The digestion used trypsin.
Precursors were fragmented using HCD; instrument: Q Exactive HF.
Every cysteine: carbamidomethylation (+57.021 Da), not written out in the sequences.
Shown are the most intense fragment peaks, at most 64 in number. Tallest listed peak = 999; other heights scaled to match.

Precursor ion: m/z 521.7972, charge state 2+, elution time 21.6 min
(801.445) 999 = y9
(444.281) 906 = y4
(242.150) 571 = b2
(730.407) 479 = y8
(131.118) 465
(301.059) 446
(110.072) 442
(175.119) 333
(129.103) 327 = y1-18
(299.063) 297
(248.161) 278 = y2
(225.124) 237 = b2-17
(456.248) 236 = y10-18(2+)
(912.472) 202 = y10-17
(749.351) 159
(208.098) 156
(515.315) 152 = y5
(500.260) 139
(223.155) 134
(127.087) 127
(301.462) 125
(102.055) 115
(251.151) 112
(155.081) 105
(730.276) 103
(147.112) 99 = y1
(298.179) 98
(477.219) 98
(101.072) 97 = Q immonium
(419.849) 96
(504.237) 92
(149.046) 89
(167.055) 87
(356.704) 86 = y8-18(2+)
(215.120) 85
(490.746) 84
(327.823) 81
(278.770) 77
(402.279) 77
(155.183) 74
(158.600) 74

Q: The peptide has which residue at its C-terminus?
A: It is lysine (K).

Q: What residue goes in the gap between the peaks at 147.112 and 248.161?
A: Observed difference: 101.049. Matching residue: threonine (T). Residue mass: 101.048.

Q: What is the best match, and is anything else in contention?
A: IQAGGTAPVTK
Reliability: confident, 99%

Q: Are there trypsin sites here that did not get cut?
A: Missed cleavages: none.